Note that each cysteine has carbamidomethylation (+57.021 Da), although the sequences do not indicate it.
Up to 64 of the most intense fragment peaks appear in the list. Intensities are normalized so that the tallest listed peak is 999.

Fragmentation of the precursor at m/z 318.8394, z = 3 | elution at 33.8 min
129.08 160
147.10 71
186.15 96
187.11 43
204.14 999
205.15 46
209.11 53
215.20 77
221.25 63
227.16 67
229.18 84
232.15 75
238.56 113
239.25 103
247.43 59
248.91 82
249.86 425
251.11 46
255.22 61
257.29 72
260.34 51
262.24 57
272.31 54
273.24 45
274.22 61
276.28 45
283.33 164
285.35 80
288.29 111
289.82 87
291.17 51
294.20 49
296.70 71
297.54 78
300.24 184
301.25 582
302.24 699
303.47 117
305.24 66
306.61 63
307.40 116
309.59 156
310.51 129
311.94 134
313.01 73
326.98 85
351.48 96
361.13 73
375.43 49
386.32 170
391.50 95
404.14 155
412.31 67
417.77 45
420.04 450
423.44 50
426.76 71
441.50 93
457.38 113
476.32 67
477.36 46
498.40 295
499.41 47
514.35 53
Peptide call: KEGAAGFFK [high]
Modified residues: none | Precursor error: -0.7 ppm | Explained intensity: 18% | Backbone bonds with an ion: 4 of 8
Peak identities: y4(2+) (249.86); y4 (498.40); b4 (386.32); b5 (457.38); y3 (441.50); b5(2+) (229.18); b6-H2O(2+) (248.91); y5(2+) (285.35); b6 (514.35); y2 (294.20); y4 iso1 (499.41)

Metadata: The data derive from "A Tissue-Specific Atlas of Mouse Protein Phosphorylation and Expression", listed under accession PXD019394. The sample originates from Mus musculus. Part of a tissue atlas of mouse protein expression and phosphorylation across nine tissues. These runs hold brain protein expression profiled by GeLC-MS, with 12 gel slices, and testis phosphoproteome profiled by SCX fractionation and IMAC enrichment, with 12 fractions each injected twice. Tissue protein extracts separated by SDS-PAGE (65 µg), gel slices digested in-gel with trypsin; phosphopeptides enriched by SCX fractionation and IMAC; LC-MS/MS on LTQ-Velos-Orbitrap. Sample conditions: run type: fraction series; material: brain; extract: whole proteome, in-gel tryptic digest; fraction: 1. Proteins were digested with trypsin. Dissociation method: CID. MS2 resolution: low (0.5 m/z tolerance).